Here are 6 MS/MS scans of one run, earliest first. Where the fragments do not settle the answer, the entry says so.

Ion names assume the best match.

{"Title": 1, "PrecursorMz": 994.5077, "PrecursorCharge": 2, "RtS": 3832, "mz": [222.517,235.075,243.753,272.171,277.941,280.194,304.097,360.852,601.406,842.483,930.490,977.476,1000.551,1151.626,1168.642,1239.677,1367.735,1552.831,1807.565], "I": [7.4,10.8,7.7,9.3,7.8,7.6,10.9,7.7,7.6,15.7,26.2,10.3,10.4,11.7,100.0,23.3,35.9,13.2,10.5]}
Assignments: b2 (235.075) | y2 (272.171) | b3-H2O (304.097) | y9 (842.483) | y11 (1000.551) | y13 (1168.642) | y14 (1239.677) | y16 (1367.735)
Best candidate: M(ox)SSLGQGAAPASAGAVTGGKPR at M+1, probability 90%
Modified residues: oxidation on M1
Intensity explained: 65%
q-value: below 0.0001
From protein: Cytochrome b6-f complex iron-sulfur subunit (petC, Q9F722)
Residues: 13-34
Neutral mass: 1987.001 Da (M+1 peak)

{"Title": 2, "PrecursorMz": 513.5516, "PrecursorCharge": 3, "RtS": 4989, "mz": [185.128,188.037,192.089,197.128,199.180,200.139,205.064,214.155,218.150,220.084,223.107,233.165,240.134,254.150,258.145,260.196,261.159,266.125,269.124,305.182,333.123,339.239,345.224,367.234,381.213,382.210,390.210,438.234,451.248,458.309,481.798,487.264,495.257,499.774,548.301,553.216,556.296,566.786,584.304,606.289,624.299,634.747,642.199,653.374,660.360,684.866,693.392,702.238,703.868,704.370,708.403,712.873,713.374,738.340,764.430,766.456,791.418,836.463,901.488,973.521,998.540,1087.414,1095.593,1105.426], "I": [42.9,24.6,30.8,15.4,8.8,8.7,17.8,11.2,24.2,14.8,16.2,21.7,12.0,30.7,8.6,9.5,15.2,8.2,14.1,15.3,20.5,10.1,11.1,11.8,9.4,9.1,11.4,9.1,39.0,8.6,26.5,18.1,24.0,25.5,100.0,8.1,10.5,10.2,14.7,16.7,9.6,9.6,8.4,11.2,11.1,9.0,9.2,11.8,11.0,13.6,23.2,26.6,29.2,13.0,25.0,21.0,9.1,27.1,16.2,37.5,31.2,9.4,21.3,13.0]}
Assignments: b2 (185.128) | y2-H2O (200.139) | y2 (218.150) | b3-H2O (254.150) | y3 (381.213) | y4 (438.234) | y5 (495.257) | y6-H2O (606.289) | y6 (624.299) | y7 (738.340)
Best candidate: LASYDVVNEGGYAK + an iron(III) ion in place of three protons (+52.911 Da) (site open), probability 90%
From protein: Chaperone protein DnaK (dnaK, Q8KEP3)
Residues: 86-99
Neutral mass: 1537.633 Da

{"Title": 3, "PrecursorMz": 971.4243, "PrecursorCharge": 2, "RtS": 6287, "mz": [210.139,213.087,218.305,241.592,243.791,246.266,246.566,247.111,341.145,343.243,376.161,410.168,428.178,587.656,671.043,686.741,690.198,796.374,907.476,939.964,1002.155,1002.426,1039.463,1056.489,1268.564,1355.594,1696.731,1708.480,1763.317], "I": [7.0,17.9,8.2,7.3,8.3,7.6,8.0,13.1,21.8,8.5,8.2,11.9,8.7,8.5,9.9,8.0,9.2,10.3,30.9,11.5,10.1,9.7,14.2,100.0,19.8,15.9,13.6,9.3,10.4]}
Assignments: int(PD) (213.087) | b2 (247.111) | int(PDQ) (341.145) | y2-NH3 (376.161) | int(PDQS) (428.178) | y5 (796.374) | y7-NH3 (1039.463) | y7 (1056.489) | y9 (1268.564) | y10 (1355.594)
Best candidate: VM(ox)PDQSPDPYFQQW(diox)R, probability 40%
Neutral mass: 1940.834 Da

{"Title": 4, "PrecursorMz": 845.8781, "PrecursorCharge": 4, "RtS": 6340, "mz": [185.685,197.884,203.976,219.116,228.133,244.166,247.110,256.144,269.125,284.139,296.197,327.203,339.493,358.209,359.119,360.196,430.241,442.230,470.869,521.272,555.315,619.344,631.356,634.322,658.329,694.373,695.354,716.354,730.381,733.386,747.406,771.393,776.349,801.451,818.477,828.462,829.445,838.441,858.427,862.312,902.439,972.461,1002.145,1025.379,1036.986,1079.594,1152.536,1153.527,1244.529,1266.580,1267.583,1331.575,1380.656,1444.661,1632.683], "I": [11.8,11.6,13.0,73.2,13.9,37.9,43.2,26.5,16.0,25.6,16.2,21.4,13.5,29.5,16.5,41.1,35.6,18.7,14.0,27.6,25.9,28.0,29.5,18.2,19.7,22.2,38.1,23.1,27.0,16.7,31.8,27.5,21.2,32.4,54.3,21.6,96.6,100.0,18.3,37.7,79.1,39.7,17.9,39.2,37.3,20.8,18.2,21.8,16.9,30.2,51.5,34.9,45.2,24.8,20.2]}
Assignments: y2 (244.166) | y3 (358.209) | y4 (521.272) | y5 (658.329) | y13^2 (771.393) | b8 (862.312) | y17^2 (972.461) | b9 (1025.379)
Best candidate: DNGYHGAM(ox)YPWQTADDGREETPTIHYNPK at M+1, probability 80% or DNGYHGAM(ox)YPWQ(deam)TADDGREETPTIHYNPK, probability 5%
Deamidation and a 13C precursor both add about 1 Da.
From protein: Hydrolase, haloacid dehalogenase-like family (CT1315, Q8KCU5)
Residues: 647-675
Neutral mass: 3379.483 Da (M+1 peak)

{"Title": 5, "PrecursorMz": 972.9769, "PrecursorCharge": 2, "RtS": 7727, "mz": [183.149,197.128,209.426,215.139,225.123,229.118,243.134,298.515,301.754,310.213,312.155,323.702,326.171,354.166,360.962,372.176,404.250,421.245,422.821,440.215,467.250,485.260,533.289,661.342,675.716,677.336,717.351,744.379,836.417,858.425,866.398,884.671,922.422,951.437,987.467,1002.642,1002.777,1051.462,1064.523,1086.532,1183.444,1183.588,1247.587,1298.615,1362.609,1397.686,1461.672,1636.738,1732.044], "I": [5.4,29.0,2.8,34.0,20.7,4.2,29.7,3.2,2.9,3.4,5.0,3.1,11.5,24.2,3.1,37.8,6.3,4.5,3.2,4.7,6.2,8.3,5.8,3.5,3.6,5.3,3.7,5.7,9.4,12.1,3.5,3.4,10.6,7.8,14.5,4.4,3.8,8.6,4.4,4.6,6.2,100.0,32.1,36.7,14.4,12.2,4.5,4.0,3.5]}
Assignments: b2 (197.128) | b3 (310.213) | y4 (404.250) | y5 (533.289) | y6-H2O (717.351) | y7 (836.417) | y15-NH3^2 (866.398) | y8 (951.437) | y9 (1064.523)
Best candidate: VPLDNNDLIDTW(ox)EGTVK, probability 40%
Neutral mass: 1943.939 Da

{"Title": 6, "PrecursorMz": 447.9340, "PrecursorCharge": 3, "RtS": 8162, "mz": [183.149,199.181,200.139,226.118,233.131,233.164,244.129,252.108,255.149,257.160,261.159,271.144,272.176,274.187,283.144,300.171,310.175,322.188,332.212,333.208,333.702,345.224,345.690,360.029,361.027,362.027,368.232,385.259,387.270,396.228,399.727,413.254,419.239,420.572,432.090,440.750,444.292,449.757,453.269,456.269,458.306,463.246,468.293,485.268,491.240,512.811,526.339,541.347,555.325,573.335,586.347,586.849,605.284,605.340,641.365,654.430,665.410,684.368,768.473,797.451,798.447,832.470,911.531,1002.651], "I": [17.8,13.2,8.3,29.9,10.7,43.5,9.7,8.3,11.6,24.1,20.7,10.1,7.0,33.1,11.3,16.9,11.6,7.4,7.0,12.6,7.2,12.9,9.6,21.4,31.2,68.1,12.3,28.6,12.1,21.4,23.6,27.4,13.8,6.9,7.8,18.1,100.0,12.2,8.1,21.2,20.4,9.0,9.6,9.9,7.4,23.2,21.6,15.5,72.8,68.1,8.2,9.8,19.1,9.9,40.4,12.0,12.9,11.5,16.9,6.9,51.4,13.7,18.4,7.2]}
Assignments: int(D(-h2o)K) (226.118) | int(LF-CO) (233.164) | y2-NH3 (257.160) | int(LF) (261.159) | y2 (274.187) | b3-H2O (300.171) | y3 (387.270) | y7^2 (399.727) | b4-H2O (413.254) | b8-H2O^2 (440.750) | y4 (444.292) | b8^2 (449.757) | y8^2 (456.269) | y9^2 (512.811) | b5-H2O (526.339) | y5-H2O (555.325) | y5 (573.335) | y10^2 (586.347) | y10^2 13C (586.849) | b6 (641.365) | y7 (798.447) | y8 (911.531)
Best candidate: GLFLID(-h2o)KEGIVR, probability 80% or GLFLIDKE(-h2o)GIVR, probability 5%
The fragments leave the site open.
From protein: Thioredoxin peroxidase (CT1492, Q8KCD0)
Residues: 127-138
Neutral mass: 1340.780 Da

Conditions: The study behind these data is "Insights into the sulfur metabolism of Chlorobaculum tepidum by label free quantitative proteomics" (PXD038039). This sample is of Chlorobaculum tepidum TLS origin. Experimental condition: material: whole cell lysate; time: 40 hours post incubation. The digest was prepared with trypsin. The data were collected using HCD fragmentation.